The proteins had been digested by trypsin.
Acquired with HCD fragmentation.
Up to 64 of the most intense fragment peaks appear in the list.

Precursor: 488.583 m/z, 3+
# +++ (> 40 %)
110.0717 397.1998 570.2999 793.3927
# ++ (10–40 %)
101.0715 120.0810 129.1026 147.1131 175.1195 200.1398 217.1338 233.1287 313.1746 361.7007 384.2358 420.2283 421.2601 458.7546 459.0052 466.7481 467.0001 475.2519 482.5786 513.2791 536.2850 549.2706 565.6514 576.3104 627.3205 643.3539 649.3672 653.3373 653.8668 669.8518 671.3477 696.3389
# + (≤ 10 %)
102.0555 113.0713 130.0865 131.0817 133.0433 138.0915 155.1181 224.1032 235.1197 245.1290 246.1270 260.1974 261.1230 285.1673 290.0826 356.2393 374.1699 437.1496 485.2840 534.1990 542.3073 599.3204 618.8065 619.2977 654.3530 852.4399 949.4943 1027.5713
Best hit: (cam)-RAVEGTPFEC(cam)LK
How sure: more likely than not
Not ruled out: none in contention
Ion assignments:
102.0555	immonium E
120.0810	immonium F
129.1026	y1-H2O+
130.0865	y1-NH3+
133.0433	immonium C(cam)
147.1131	y1+
260.1974	y2+
285.1673	b2+
356.2393	a3+
374.1699	int PFE
384.2358	b3+
397.1998	y6++
420.2283	y3+
437.1496	int FEC(cam)
482.5786	parent-H2O+++
485.2840	a4+
513.2791	b4+
534.1990	int PFEC(cam)
542.3073	a5+
549.2706	y4+
570.2999	b5+
643.3539	a6+
653.3373	b6-H2O+
671.3477	b6+
696.3389	y5+
793.3927	y6+